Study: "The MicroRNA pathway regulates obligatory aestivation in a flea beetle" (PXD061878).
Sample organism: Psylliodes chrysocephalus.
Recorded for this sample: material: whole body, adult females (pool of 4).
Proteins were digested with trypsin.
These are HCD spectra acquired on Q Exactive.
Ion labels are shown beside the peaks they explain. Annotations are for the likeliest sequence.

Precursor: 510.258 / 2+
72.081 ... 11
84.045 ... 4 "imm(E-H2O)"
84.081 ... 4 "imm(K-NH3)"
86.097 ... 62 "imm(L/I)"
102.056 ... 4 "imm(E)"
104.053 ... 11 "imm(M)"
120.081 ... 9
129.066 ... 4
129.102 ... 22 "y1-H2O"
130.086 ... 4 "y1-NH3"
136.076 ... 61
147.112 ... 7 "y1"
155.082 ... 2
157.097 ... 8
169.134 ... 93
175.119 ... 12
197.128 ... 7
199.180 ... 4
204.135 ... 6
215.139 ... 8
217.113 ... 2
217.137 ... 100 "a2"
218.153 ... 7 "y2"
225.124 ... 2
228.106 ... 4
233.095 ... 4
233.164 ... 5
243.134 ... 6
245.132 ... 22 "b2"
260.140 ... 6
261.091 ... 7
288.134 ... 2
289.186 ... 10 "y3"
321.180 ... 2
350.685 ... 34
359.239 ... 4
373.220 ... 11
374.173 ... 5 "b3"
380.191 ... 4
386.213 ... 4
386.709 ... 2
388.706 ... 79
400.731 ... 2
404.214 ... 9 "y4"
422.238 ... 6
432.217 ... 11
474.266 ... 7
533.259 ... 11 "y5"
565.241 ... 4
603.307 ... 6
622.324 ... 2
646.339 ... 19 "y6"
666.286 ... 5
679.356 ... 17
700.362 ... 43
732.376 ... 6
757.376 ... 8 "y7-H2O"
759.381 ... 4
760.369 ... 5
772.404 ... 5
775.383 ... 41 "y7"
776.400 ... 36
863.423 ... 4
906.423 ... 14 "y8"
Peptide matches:
1. LMELEDAAK (confidence 99%)
PTMs: none | Intensity explained: 39% | Bond coverage: 8 of 8 | Stretches of unproven order: none